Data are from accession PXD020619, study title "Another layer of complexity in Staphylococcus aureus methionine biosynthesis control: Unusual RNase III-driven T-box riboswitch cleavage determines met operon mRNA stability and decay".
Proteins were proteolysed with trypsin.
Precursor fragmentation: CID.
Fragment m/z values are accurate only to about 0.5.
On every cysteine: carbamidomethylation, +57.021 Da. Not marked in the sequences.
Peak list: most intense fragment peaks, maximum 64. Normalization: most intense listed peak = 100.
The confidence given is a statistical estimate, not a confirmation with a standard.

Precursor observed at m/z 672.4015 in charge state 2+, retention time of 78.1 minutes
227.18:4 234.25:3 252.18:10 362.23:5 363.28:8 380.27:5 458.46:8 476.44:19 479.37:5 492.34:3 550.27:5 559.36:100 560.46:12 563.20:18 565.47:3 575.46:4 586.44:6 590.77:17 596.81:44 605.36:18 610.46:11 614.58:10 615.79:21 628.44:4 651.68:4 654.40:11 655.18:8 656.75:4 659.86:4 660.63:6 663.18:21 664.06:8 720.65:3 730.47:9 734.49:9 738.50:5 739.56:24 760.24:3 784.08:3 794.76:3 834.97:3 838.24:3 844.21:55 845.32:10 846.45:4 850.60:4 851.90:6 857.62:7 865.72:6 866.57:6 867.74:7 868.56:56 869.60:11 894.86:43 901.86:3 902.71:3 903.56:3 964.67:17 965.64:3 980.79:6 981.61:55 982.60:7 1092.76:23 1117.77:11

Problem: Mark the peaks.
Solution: y(2) +PK(+8) 252.18, y(3) +Q 380.27, y(4) +V 479.37, y(5) +M 610.46, y(6) +E 739.56, y(7) +E 868.56, y(8) +L 981.61, y(9) +K(+8) 1117.77, y(9)^2 559.36, b(2) +LL 227.18, b(4) +K(+8)L 476.44, b(6) +EE 734.49, b(7) +M 865.72, b(8) +V 964.67, b(9) +Q 1092.76, y(2)-18 234.25, y(7)-18 850.60, b(4)-18 458.46, y(3)-17 or b(3) 363.28, y(7) 13C 869.60, b(8) 13C 965.64, y(8) 13C 982.60

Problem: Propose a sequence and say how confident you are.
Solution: LLK(+8)LEEMVQPK(+8) - highly likely or LIK(+8)LEEMVQPK(+8) - less likely

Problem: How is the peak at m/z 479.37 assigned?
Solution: m/z 479.37 is assigned as y(4), that is, the last 4 residues (VQPK), charge 1+.

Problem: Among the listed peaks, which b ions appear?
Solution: b2, b4, b6, b7, b8 and b9.

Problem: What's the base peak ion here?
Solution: m/z: 559.36 | Ion: y(9)^2 | Description: the last 9 residues (KLEEMVQPK), charge 2+

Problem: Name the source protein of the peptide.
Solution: Ribosome-binding ATPase YchF (ychF, A0A0H3K6X1), residues 51 to 61.